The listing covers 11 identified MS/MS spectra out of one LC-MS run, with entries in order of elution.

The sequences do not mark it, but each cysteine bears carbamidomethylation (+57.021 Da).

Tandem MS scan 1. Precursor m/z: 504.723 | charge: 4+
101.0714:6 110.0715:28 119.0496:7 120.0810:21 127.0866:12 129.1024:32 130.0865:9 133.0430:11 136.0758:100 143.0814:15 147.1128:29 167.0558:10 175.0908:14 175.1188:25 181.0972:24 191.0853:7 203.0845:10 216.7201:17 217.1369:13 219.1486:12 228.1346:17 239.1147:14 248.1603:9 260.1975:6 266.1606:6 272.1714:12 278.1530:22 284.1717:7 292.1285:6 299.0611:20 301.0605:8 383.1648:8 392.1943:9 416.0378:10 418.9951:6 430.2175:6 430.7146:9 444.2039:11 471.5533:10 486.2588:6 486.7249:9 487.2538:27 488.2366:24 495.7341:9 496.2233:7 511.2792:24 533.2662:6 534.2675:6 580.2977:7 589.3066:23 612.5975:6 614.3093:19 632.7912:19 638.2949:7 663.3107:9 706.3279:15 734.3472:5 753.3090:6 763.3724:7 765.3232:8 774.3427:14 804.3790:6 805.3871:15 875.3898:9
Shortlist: {"YQGEHKDDAPTCGICHK": "99%"}
Peaks accounted for:
y1 147.11
y2 284.17
y3 444.20
y5 614.31
y6 774.34
y7 875.39
y8(2+) 486.72
b2 292.13
y1-H2O 129.10
y1-NH3 130.09
y2-H2O 266.16
immonium Q 101.07
immonium H 110.07
immonium C(cam) 133.04
immonium Y 136.08

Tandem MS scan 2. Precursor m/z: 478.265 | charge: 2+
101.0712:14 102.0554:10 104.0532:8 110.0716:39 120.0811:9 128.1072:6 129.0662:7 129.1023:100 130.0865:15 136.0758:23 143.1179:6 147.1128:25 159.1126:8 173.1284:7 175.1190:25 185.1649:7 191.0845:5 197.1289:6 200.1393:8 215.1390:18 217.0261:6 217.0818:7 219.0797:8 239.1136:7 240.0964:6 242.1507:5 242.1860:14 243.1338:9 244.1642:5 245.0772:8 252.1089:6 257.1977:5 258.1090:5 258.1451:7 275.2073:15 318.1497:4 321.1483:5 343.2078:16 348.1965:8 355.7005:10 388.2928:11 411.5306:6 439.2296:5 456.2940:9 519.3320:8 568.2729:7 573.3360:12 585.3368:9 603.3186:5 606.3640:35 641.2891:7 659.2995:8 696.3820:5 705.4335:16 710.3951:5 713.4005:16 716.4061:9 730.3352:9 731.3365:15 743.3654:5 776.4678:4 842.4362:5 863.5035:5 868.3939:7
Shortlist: {"LEQELPAR": "99%"}
Peaks accounted for:
y1 175.12
y3 343.21
y4 456.29
y5 585.34
y6 713.40
y7 842.44
b2 243.13
y6-H2O(2+) 348.20
a2 215.14
immonium Q 101.07
immonium E 102.06
Apparently also in the isolation window: AKDEQSAVSMLKK, 3+, precursor 478.93. Ions: y1 147.11, b2 200.14, y2 275.21, y3 388.29, y4 519.33, y5 606.36, b6 659.30, y6 705.43, b7 730.34, y7 776.47, y8 863.50

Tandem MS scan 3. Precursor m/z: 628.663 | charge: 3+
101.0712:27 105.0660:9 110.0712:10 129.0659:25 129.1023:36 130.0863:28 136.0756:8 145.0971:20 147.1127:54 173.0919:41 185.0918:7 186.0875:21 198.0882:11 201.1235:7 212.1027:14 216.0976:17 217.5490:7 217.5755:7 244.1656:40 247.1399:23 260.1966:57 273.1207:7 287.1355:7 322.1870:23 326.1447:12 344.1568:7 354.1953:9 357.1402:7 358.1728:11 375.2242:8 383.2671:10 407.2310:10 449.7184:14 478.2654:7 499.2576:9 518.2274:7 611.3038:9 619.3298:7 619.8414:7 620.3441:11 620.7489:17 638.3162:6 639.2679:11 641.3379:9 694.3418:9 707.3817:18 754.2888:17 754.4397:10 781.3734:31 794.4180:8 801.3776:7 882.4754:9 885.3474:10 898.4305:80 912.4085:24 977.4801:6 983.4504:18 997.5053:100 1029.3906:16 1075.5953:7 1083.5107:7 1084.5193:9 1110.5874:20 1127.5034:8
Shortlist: {"SQQQLHSPALSPAHSPAK": "90%"}
Peaks accounted for:
y1 147.11
y7 707.38
y7(2+) 354.20
y8 794.42
y11 1075.60
b2 216.10
b3 344.16
b9 977.48
y1-H2O 129.10
y1-NH3 130.09
y2-NH3 201.12
y13-H2O(2+) 641.34
b2-H2O 198.09
b3-H2O 326.14
immonium Q 101.07
immonium H 110.07
Apparently also in the isolation window: GAGSAMSTDAYPK, 2+, precursor 628.29. Ions: b2 129.07, b3 186.09, y2 244.17, b4 273.12, y3 407.23, y4 478.27, y6 694.34, y7 781.37, y8 912.41, y9 983.45, y11 1127.50

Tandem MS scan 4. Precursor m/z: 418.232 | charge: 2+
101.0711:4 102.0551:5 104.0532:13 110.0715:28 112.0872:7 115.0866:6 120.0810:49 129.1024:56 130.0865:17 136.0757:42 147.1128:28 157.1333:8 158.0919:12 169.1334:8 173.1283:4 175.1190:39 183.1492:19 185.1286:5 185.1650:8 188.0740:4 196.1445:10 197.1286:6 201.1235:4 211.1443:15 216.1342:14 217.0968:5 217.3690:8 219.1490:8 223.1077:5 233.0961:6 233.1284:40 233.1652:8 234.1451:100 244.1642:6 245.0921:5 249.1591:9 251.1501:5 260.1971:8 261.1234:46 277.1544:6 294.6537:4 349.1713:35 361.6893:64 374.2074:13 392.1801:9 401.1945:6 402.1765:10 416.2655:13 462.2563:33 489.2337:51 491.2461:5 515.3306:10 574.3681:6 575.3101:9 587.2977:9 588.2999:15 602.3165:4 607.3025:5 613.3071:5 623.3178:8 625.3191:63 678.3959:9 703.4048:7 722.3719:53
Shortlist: {"LPYIDSK": "99%"}
Peaks accounted for:
y1 147.11
y2 234.15
y3 349.17
y4 462.26
y5 625.32
y6 722.37
y6(2+) 361.69
b2 211.14
b3 374.21
b5 602.32
y1-H2O 129.10
y1-NH3 130.09
y2-H2O 216.13
y5-H2O 607.30
a2 183.15
PY-CO internal 233.13
YI-CO internal 249.16
PY internal 261.12
YI internal 277.15
YID internal 392.18
PYID internal 489.23
immonium Y 136.08

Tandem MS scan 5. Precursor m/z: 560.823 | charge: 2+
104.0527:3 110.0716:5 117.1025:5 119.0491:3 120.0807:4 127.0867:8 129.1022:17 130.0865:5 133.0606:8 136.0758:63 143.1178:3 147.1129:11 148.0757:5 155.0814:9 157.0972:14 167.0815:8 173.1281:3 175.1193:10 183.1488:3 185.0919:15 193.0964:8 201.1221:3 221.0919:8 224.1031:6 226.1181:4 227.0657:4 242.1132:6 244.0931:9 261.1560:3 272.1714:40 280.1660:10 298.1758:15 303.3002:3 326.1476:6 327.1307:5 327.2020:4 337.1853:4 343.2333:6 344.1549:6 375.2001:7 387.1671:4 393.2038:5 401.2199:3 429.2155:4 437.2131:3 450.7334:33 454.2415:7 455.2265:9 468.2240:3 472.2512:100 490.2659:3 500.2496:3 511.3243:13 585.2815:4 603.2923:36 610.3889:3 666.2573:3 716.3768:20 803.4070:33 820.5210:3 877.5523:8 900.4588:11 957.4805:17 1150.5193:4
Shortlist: {"DQGPIVPAPVK": "90%"}
Peaks accounted for:
y1 147.11
y3 343.23
y5 511.32
y6 610.39
y8 820.52
y9 877.55
b2 244.09
y1-H2O 129.10
y1-NH3 130.09
b2-NH3 227.07

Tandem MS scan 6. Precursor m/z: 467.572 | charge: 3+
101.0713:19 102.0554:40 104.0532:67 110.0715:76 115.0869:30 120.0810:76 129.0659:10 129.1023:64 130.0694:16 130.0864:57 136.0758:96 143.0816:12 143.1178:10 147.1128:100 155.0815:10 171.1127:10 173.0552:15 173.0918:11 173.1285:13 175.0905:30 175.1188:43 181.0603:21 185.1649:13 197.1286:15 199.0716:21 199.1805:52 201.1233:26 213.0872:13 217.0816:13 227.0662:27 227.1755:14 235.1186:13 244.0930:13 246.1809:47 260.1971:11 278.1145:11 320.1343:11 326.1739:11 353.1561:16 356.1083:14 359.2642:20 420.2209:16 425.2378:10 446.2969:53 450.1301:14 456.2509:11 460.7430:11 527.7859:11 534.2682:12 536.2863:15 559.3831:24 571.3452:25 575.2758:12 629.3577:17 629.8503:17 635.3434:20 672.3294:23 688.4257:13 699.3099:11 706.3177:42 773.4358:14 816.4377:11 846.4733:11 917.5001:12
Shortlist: {"MASGHAFQPDLVK": "99%"}
Peaks accounted for:
y1 147.11
y2 246.18
y3 359.26
y5 571.35
y7 846.47
y8 917.50
y9(2+) 527.79
y1-H2O 129.10
y1-NH3 130.09
a2 175.09
ASGH internal 353.16
PDLV internal 425.24
immonium Q 101.07
immonium M 104.05
immonium H 110.07
immonium F 120.08

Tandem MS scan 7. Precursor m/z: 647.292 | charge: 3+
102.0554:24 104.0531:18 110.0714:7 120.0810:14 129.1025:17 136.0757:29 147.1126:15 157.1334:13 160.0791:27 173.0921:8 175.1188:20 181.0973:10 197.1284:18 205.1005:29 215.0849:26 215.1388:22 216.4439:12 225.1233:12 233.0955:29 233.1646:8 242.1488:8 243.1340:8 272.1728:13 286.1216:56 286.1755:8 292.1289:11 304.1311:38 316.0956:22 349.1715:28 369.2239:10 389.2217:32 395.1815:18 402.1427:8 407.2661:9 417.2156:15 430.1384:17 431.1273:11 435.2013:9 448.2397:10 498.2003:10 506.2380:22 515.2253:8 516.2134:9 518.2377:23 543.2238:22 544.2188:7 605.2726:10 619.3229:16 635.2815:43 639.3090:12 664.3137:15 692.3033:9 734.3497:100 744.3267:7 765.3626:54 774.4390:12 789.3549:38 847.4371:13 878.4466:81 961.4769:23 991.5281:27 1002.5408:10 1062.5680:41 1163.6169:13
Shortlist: {"EIEIDYTGTEPSSPCNK": "90%"}
Peaks accounted for:
y1 147.11
y4 518.24
y5 605.27
y6 692.30
y7 789.35
y7(2+) 395.18
b2 243.13
y1-H2O 129.10
b2-H2O 225.12
a1 102.06
a2 215.14
immonium Y 136.08
Apparently also in the isolation window: MTAILTTDVSDK, 2+, precursor 647.83. Ions: b2 233.10, b3 304.13, y3 349.17, b4 417.22, y4 448.24, y6 664.31, y7 765.36, y8 878.45, y9 991.53, y10 1062.57, y11 1163.62

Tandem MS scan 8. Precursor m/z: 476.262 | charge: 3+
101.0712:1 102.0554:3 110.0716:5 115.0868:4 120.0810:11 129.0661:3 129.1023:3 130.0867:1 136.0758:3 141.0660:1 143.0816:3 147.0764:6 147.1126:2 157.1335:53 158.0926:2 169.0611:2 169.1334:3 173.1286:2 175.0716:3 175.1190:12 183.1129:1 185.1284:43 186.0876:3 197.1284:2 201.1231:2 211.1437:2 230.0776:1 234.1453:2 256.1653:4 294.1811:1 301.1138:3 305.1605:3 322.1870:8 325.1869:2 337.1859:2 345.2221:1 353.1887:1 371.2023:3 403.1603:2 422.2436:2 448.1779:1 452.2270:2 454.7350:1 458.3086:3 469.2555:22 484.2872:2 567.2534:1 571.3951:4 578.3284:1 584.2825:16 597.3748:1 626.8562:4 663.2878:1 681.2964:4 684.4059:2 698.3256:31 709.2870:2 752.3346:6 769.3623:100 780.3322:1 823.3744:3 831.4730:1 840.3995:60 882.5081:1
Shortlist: {"SSPPVQFSLLHSK": "90%"}
Peaks accounted for:
y1 147.11
y2 234.15
y3 371.20
y4 484.29
y5 597.37
y6 684.41
y7 831.47
y10(2+) 578.33
y11(2+) 626.86
b2 175.07
y1-H2O 129.10
y1-NH3 130.09
y3-H2O 353.19
a2 147.08
immonium Q 101.07
immonium H 110.07
immonium F 120.08
Apparently also in the isolation window: LAANDFFR, 2+, precursor 477.25. Ions: y1 175.12, b2 185.13, b3 256.17, y2 322.19, y3 469.26, y4 584.28, y5 698.33, y6 769.36, y7 840.40

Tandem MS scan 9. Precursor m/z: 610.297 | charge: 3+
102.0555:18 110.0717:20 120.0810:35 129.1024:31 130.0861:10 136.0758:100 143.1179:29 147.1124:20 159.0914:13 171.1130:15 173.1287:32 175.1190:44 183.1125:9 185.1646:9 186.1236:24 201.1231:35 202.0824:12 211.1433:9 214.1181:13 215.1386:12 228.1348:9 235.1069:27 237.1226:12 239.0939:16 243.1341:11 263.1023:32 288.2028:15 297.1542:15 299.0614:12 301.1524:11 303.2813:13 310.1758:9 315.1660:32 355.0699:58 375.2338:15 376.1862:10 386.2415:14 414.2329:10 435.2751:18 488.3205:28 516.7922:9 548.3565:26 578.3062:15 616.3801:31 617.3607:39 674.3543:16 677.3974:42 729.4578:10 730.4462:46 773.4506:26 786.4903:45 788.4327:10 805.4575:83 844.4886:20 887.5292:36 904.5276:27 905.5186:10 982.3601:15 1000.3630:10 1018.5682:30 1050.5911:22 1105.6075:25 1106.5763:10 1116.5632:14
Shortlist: {"CPNPEEGESVLELSLR": "90%"}
Peaks accounted for:
y1 175.12
y2 288.20
y3 375.23
y4 488.32
y5 617.36
y6 730.45
b9 1000.36
b9-H2O 982.36
immonium E 102.06
Apparently also in the isolation window: LSNVQELFLR, 2+, precursor 609.85. Ions: b2 201.12, b3 315.17, b4 414.23, y4 548.36, y5 677.40, y6 805.46, y7 904.53, y8 1018.57

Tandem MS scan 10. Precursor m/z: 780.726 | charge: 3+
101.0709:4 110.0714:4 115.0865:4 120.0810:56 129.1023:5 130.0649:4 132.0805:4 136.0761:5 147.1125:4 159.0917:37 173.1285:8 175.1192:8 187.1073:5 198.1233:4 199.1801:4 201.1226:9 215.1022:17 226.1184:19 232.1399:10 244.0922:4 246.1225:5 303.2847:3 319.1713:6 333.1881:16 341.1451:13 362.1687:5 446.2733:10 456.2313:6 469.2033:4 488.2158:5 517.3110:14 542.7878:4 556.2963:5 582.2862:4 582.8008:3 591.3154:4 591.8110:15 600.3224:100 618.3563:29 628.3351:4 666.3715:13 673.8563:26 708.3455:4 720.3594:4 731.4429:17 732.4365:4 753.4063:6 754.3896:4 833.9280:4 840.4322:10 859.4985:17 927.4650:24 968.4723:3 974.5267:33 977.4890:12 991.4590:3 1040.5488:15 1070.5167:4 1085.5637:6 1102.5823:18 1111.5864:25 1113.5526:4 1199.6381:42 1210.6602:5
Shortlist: {"LSWGTENLDNVALSSSPIHSGR": "99%"}
Peaks accounted for:
y1 175.12
y2 232.14
y3 319.17
y4 456.23
y6 666.37
y7 753.41
y8 840.43
y9 927.47
y10 1040.55
y11 1111.59
y11(2+) 556.30
y12 1210.66
y14(2+) 720.36
y16(2+) 833.93
y19(2+) 977.49
y20(2+) 1070.52
b2 201.12
y19-H2O(2+) 968.47
a2 173.13
immonium H 110.07
immonium W 159.09
Apparently also in the isolation window: VDFPQDQLTALTGR, 2+, precursor 780.91. Ions: b2 215.10, y3 333.19, b3 362.17, y4 446.27, y5 517.31, y6 618.36, y7 731.44, y8 859.50, y9 974.53, y10 1102.58, y11 1199.64

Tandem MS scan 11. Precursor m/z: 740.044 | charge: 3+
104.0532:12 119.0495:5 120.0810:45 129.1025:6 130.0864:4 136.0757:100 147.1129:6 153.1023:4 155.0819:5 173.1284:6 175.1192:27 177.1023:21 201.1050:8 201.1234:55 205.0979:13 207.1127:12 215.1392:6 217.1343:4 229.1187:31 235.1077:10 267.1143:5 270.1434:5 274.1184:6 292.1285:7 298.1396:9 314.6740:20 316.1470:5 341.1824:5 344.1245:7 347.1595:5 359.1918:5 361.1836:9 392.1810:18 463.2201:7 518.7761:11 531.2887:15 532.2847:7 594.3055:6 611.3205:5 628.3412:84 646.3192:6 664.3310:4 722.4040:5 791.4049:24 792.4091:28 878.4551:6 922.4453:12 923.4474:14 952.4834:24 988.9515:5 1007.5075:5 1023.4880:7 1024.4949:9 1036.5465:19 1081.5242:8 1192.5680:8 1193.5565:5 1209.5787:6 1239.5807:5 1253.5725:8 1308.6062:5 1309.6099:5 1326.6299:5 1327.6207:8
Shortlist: {"GFSFVASSLIQEPSQQDLHK": "90%"}
Peaks accounted for:
y1 147.11
y8 952.48
y9 1081.52
y10 1209.58
y18(2+) 1007.51
b2 205.10
b3 292.13
y1-H2O 129.10
y1-NH3 130.09
y10-NH3 1192.57
b3-H2O 274.12
b9-H2O 878.46
a2 177.10
immonium F 120.08

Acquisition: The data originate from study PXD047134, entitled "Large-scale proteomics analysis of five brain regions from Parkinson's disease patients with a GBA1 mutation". The sample originates from Homo sapiens. Conditions of this sample: material: brain tissue; clinical group: idiopathic Parkinson's disease. Digested with trypsin. Precursors were fragmented using HCD; instrument: Q Exactive HF.